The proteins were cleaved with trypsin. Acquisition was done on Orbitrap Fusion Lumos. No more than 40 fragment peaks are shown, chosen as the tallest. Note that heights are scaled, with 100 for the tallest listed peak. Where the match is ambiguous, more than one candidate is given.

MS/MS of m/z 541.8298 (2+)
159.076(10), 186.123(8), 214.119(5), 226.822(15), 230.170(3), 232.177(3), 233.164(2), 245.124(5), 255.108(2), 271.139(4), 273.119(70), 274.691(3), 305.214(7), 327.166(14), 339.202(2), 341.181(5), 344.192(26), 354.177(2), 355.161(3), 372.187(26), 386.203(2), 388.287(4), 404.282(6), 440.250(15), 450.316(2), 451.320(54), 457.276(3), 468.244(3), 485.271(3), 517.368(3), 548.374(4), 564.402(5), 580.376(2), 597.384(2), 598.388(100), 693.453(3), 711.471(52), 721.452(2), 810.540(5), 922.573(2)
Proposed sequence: TGNVIFK[TMTpro]
Match probability: 0.98
Formula: C44[13C]7H84N10[15N]2O13
Matched intensity: 80%
Bonds covered: 5 of 6
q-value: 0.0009
From protein: diguanylate cyclase (Bd0742, Q6MPU8)
Position in protein: 132-138
Precursor neutral mass: 1081.645 Da
Residues whose order the peaks leave open: T1-G2
Fragment ions:
* 159.076 = b2
* 186.123 = internal NV-28
* 214.119 = internal NV
* 245.124 = a3
* 255.108 = b3-18
* 271.139 = internal GNV
* 273.119 = b3
* 305.214 = tag ion
* 344.192 = a4
* 354.177 = b4-18
* 355.161 = b4-17
* 372.187 = b4
* 451.320 = y1
* 457.276 = a5
* 468.244 = b5-17
* 485.271 = b5
* 580.376 = y2-18
* 598.388 = y2
* 711.471 = y3
* 810.540 = y4